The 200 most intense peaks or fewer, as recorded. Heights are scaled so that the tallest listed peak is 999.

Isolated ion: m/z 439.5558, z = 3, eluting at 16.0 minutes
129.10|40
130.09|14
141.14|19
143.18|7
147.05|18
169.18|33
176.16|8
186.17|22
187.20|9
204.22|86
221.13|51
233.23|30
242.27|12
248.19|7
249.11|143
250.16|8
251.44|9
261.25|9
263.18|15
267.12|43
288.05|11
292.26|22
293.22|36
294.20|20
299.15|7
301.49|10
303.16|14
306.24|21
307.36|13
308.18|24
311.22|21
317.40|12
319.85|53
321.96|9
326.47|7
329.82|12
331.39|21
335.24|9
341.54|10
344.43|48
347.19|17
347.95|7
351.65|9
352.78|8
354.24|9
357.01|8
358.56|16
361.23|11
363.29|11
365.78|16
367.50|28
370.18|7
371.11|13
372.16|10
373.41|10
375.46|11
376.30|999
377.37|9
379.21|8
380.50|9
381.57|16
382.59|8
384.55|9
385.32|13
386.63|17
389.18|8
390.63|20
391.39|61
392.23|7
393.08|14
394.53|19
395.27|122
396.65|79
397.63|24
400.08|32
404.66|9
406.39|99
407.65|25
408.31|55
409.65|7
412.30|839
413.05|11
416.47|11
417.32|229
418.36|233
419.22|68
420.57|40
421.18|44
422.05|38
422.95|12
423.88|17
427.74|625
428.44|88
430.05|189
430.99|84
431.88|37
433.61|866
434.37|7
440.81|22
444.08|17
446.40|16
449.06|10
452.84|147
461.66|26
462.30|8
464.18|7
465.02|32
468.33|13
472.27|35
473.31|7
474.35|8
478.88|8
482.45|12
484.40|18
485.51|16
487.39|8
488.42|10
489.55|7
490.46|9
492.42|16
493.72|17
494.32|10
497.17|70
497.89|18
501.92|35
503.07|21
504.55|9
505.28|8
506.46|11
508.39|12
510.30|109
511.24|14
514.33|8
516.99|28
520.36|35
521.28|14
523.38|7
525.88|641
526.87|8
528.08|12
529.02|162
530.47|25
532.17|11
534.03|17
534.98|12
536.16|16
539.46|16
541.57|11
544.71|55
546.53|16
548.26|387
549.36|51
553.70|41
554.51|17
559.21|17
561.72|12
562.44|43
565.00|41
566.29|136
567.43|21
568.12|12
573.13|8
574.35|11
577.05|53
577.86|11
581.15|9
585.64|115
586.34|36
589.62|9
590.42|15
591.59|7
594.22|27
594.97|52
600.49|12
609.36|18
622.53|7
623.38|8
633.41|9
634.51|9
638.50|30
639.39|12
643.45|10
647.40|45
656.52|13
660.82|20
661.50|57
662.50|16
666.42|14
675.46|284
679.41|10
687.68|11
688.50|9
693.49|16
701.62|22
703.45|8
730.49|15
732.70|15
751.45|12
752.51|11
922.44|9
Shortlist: {"EHGIEIKDTM(+15.99)K": 0.99}
Explained intensity: 39% | Bonds covered: 5 of 10 | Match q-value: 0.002 | Stretches of unproven order: E1-H2, G3-E5, T9-K11
Peak assignments:
- y(6)++, 376.30
- p-H2O+++, 433.61
- y(9)++, 525.88
- b(5)-H2O, 548.26
- b(8)-H2O++, 452.84
- b(2)-H2O, 249.11
- b(5), 566.29
- y(3), 395.27
- b(10)++ or y(10)-H2O++, 585.64
- y(4), 510.30
- y(5)++, 319.85
- b(5)-H2O 13C, 549.36
- b(2), 267.12
- y(5), 638.50
- b(5) 13C, 567.43
- y(4) 13C, 511.24
- y(5) 13C, 639.39

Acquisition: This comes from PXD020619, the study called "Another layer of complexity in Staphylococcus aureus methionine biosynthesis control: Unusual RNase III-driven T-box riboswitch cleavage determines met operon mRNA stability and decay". The biological material was derived from Staphylococcus aureus subsp. aureus str. Newman. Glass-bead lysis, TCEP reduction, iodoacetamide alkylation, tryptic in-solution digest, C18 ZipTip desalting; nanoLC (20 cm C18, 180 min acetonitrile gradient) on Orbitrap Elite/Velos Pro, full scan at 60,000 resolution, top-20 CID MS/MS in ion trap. Experimental condition: strain: Newman; material: cells; medium: chemically defined medium without methionine; treatment: methionine addition after methionine deprivation; dose: 10 mM methionine; time: 60 min after methionine addition; method: Orbitrap Elite, label-free. Peptides were produced with trypsin as the protease. The fragments were produced by CID. Fragment masses are of low resolution, good to about 0.5 m/z.